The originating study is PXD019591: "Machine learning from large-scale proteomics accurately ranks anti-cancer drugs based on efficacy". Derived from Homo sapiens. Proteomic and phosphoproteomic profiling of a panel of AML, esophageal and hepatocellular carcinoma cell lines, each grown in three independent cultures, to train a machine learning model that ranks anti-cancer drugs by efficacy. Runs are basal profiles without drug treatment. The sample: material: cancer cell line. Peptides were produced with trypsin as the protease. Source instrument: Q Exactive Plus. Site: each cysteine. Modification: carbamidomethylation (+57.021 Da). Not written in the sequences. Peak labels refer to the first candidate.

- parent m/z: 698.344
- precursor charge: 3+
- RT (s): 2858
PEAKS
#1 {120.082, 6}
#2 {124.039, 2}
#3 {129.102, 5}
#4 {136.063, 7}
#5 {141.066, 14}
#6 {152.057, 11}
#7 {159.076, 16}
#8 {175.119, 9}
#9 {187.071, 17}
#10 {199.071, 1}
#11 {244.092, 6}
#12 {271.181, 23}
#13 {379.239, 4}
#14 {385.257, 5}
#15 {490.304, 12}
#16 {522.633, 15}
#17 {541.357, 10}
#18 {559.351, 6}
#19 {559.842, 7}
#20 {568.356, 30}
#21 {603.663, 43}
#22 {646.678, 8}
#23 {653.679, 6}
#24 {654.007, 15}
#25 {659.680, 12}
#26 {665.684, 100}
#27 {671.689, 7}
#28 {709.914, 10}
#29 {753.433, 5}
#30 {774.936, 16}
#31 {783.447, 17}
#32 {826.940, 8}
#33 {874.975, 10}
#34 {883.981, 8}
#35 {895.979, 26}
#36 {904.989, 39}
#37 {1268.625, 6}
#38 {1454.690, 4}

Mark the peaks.
175.119: y1, 385.257: y3, 541.357: y4, 271.181: y4++, 490.304: y8++, 568.356: y9++, 187.071: b2, 244.092: b3, 559.351: y9-H2O++, 559.842: y9-NH3++, 709.914: y12-H3PO4++, 783.447: y13-H3PO4++, 904.989: y16-H3PO4++, 1454.690: b14-H3PO4, 159.076: a2, 665.684: precursor-H3PO4+++, 120.082: imm(F)

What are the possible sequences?
GEGGEFS(+79.97)VDRPIIDRPIR
Assignment confidence: 99%
Alternative assignments: -

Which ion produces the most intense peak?
That peak, m/z 665.684, is precursor-H3PO4+++: the whole peptide after loss of phosphoric acid.

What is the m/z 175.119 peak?
m/z: 175.119 | Ion: y1 | Description: the last residue (R), charge 1+

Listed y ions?
y1, y3, y4, y8 and y9.

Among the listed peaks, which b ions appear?
b2 and b3.